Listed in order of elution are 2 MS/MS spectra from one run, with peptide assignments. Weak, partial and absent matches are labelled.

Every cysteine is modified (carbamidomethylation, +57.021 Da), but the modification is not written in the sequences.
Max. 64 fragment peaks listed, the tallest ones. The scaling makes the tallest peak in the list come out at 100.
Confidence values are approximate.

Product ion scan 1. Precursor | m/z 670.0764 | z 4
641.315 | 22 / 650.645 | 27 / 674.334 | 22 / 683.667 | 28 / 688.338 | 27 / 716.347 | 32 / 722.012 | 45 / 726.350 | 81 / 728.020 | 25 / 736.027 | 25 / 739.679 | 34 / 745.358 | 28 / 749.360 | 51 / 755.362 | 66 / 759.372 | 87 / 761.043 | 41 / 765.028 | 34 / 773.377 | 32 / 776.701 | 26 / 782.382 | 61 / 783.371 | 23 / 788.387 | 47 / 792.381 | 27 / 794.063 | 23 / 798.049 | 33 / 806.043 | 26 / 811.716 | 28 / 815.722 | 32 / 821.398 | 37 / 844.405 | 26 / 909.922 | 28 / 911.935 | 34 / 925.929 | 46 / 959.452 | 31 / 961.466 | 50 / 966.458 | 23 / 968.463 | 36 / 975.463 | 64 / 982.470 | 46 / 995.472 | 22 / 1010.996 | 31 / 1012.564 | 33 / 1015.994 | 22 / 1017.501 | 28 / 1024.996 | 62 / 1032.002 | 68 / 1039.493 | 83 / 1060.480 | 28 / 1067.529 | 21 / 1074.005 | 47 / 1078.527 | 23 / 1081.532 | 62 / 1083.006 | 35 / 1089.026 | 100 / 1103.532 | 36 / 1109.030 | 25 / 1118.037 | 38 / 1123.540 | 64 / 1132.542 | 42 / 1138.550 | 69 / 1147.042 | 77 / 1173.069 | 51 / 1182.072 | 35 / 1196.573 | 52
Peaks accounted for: none made
Interpretation: not identified

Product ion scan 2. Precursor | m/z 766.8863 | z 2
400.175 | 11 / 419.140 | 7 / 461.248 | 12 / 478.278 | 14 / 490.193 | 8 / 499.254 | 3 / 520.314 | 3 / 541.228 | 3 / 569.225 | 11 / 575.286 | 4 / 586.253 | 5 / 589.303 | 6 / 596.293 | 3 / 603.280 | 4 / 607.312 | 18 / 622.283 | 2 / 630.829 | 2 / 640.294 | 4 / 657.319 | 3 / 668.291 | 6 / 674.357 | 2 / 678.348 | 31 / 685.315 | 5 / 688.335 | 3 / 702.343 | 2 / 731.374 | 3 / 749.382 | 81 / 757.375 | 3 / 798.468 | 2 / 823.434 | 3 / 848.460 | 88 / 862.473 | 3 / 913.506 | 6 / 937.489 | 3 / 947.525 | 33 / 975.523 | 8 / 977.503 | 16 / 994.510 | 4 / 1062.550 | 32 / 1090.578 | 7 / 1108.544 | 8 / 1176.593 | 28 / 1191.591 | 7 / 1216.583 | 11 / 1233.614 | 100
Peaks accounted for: none made
Interpretation: not identified
Part of the spectrum fits: IITHPNFNGNTLDNDIM[Oxidation]LIK/3 at m/z 767.06, with y4 at 520.314, y7 at 862.473, b8 at 937.489, y8 at 977.503, b9 at 994.510, y9 at 1090.578

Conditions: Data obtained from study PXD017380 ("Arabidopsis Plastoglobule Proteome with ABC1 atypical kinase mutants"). Sample species: Arabidopsis thaliana. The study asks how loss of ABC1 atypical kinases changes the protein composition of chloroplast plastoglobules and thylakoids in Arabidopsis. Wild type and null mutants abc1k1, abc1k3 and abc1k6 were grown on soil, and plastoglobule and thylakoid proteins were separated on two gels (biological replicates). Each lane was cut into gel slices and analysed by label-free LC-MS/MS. Sample details: strain: Col-0; time: 2.5 weeks growth; medium: soil, 16 hour photoperiod. Protein digestion was performed with trypsin. Acquisition instrument: Q Exactive.